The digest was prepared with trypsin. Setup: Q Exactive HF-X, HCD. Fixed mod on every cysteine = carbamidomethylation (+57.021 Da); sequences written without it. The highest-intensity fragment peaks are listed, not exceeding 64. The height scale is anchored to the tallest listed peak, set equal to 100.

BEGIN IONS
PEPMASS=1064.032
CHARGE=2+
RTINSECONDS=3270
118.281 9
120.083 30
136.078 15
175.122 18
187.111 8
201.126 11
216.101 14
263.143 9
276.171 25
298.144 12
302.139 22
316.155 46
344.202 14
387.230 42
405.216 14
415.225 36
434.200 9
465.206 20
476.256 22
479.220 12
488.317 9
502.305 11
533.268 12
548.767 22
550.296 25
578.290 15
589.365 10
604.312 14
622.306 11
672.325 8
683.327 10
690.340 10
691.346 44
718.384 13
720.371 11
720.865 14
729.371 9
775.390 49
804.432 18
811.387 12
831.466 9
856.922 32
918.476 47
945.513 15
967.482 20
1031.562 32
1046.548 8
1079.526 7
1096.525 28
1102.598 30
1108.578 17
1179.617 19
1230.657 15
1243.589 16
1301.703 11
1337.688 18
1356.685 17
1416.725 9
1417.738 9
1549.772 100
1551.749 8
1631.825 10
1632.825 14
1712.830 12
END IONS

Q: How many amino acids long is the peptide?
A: 19 residues long.

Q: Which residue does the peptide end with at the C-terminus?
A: R (arginine).

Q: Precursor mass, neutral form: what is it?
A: The calculation (m/z − 1.00728) × 2 returns 2126.049 Da.

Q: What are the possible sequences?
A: LSDVYPDGTAYNLTDDIVR
ID confidence: 0.99

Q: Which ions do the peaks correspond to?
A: {"immonium Y": 136.078, "y1": 175.122, "b2": 201.126, "b3-H2O": 298.144, "internal-SDV": 302.139, "b3": 316.155, "a4": 387.230, "b4": 415.225, "internal-SDVY": 465.206, "y4": 502.305, "a5": 550.296, "b5": 578.290, "y6": 718.384, "y14 2+": 775.390, "y7": 831.466, "y15 2+": 856.922, "y8": 945.513, "y9": 1108.578, "y10": 1179.617, "y12": 1337.688, "y14": 1549.772, "y15": 1712.830}
Likely co-fragmented peptide: M(ox)IEHGVQGVEFITVNTDAQALNLSQAETR [z=3] - y2 276.171, y3 405.216, y4 476.256, y5 604.312, b6 683.327, y6 691.346, y7 804.432, b7 811.387, y8 918.476, b9 967.482, y9 1031.562, b10 1096.525, y10 1102.598, y11 1230.657, b11 1243.589, y12 1301.703, b12 1356.685, y13 1416.725, y15 1631.825